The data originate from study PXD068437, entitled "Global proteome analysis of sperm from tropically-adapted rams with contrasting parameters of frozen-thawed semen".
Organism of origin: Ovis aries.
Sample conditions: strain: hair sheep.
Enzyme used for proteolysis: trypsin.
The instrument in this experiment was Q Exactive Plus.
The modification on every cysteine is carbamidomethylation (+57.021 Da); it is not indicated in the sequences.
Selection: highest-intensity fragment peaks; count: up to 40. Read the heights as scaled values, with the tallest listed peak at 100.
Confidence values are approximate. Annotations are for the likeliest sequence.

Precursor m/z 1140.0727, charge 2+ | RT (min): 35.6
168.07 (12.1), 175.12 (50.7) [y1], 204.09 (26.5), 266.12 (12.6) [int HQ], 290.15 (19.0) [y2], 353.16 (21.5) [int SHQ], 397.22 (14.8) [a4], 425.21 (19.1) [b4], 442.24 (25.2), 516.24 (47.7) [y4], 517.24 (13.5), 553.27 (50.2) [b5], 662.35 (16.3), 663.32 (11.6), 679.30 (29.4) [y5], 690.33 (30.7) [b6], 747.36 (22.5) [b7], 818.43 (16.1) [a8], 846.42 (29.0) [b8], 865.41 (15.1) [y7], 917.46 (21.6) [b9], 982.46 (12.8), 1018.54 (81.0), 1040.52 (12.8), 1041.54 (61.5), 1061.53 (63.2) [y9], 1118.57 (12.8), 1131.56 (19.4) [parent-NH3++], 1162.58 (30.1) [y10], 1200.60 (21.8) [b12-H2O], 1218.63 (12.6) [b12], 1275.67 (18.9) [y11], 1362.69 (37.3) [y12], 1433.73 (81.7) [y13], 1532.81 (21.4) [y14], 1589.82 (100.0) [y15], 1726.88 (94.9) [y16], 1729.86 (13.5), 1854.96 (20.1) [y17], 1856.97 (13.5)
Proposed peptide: TVSHQHGVASLTPVSVYPEDR
Conf.: very high, 99%
Formula: C99H155N29O33 | Bonds covered: 14 of 20 | Neutral mass: 2278.131 Da